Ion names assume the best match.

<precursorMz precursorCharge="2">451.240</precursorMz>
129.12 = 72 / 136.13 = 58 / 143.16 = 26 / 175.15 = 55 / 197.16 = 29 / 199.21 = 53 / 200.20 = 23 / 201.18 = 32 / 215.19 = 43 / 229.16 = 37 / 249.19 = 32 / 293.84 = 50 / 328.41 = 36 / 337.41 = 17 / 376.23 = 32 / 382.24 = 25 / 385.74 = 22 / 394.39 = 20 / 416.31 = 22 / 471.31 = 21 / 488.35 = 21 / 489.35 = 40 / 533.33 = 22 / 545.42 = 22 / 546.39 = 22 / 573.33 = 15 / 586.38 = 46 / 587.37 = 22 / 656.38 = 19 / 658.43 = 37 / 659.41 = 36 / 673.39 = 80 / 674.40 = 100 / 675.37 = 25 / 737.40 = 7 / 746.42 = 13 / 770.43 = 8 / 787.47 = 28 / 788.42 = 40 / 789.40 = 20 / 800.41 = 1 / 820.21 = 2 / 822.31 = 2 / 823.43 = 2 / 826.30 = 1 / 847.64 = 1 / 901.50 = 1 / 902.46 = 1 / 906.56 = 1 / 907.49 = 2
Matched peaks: 175.15 y1 +R, 376.23 y3 +SN, 489.35 y4 +L, 586.38 y5 +P, 293.84 y5^2+, 673.39 y6 +S, 337.41 y6^2+, 788.42 y7 +D, 229.16 b2 +LD, 471.31 y4-H2O, 656.38 y6-NH3, 770.43 y7-H2O, 385.74 y7-H2O^2+, 201.18 a2, 587.37 y5 M+1, 789.40 y7 M+1
Peptide: LDSPLSNR
Conf.: almost certain, 99%
Also possible: n/a
Modifications: none | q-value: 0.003 | Protein: Synapse defective 1, Rho GTPase, homolog 2 (C. elegans) (Syde2, E9PUP1) | Neutral mass: 900.465 Da | Order not shown by the fragments: S6-N7

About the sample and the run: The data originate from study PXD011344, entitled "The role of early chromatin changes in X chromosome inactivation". The sample under study is from Mus musculus. Recorded for this sample: strain: TX1072 female embryonic stem cell line or derived clone; material: embryonic stem cell nuclear extract; extract: anti-FLAG immunoprecipitation, on-bead digest. For digestion, trypsin was used. Acquired on Orbitrap Fusion with HCD. Expect fragment mass errors of up to 0.5 m/z.